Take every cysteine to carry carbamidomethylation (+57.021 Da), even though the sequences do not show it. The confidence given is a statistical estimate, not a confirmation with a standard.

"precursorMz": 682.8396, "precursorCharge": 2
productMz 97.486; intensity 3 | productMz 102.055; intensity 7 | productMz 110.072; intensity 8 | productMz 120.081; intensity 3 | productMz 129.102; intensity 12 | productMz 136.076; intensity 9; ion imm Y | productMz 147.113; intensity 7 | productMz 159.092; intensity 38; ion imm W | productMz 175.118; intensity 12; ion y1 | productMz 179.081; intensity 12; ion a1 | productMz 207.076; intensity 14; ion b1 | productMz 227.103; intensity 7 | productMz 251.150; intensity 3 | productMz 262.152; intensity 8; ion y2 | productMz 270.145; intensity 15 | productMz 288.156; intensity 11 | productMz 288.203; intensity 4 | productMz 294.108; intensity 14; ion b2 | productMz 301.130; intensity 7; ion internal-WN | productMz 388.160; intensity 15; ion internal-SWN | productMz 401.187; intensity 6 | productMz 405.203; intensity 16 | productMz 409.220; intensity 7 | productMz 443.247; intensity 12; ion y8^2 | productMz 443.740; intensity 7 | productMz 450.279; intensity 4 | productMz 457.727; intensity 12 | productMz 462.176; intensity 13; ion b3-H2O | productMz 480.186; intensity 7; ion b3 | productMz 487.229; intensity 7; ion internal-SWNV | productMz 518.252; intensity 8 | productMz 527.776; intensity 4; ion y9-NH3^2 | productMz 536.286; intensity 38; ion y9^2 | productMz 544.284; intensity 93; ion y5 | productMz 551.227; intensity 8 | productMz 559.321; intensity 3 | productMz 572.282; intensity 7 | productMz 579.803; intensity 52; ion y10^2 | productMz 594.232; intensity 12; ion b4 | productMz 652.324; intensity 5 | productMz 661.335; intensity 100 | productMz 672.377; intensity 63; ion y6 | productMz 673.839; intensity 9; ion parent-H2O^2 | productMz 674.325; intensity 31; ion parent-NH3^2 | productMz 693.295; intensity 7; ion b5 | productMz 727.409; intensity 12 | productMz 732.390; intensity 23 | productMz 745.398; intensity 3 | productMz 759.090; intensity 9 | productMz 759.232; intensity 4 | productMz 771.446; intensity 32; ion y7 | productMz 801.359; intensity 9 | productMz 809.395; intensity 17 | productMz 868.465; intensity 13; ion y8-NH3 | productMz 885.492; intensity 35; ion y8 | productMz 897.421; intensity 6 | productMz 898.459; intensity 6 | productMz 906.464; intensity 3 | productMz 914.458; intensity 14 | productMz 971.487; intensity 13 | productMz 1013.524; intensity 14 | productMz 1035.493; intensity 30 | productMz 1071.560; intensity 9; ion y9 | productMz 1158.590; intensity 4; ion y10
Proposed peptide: [+43.0058]-YSWNVKPNASR
Confidence: firm, 99%
Modified residues: carbamylation on the N-terminus
Chemical formula: C60H89N19O18
Intensity explained: 57%
Cleavages seen: 8 of 10
Protein match: RNA/RNP complex-1-interacting phosphatase (DUSP11, O75319)

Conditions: The sample was prepared from Homo sapiens. Experimental condition: strain: U2OS; treatment: hydroxyurea; time: 24 h; extract: His10-SUMO-2 conjugate purification (denaturing). Digested with trypsin. How were the ions fragmented? By HCD.